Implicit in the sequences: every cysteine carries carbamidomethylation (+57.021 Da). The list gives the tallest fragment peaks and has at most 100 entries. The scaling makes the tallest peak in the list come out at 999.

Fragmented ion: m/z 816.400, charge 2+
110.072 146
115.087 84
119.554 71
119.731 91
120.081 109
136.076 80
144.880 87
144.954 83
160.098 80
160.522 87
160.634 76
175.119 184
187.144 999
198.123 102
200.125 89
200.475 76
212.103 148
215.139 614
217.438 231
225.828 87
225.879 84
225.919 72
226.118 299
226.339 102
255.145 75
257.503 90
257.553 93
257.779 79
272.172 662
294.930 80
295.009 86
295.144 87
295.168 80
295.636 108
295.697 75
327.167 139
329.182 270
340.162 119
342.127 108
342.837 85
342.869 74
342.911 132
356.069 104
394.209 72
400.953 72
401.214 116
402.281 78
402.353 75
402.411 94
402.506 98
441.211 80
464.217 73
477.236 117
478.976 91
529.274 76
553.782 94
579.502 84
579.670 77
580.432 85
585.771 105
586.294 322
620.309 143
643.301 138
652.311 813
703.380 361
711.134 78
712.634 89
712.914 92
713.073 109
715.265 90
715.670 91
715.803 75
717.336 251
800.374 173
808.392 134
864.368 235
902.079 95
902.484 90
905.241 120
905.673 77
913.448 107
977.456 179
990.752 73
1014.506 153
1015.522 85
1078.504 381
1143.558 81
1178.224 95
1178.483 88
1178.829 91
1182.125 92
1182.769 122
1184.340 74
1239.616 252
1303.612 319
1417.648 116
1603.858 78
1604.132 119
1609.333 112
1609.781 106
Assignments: 175.119 y1 +R, 272.172 y2 +P, 401.214 y3 +E, 529.274 y4 +Q, 586.294 y5 +G, 717.336 y6 +M, 864.368 y7 +M[Oxidation], 977.456 y8 +L, 1078.504 y9 +T, 1303.612 y11 +PQ, 652.311 y11 2+, 1417.648 y12 +N, 215.139 b2 +TI, 329.182 b3 +N, 255.145 y2-NH3, 800.374 y7-CH4SO, 1014.506 y9-CH4SO, 1239.616 y11-CH4SO, 620.309 y11-CH4SO 2+, 643.301 y11-H2O 2+, 187.144 a2, 327.167 int. PQT, 340.162 int. NPQ, 441.211 int. NPQT
Candidate: TINPQTLM[Oxidation]MGQEPR [very high, 98%]
Chemical formula: C67H114N20O23S2 | Theoretical neutral mass: 1630.7807 Da | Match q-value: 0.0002 | Source protein: Mov34-domain-containing protein (A0A0F7SYE1) | Protein positions: 163-176 | Protein's organism: Phaffia rhodozyma | Measured neutral mass: 1630.785 Da | Stretches of unproven order: T1-I2, P4-Q5

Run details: The sample comes from Phaffia rhodozyma. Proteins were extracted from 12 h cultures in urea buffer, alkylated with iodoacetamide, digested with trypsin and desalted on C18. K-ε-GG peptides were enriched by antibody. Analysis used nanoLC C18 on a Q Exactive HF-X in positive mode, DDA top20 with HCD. Conditions of this sample: strain: CBS 6938; genotype: wild type; material: cells; time: 12 h culture; extract: K-ε-GG ubiquitin remnant peptide enrichment. The digesting enzyme was trypsin. Fragment spectra were generated by HCD and measured on Q Exactive HF-X.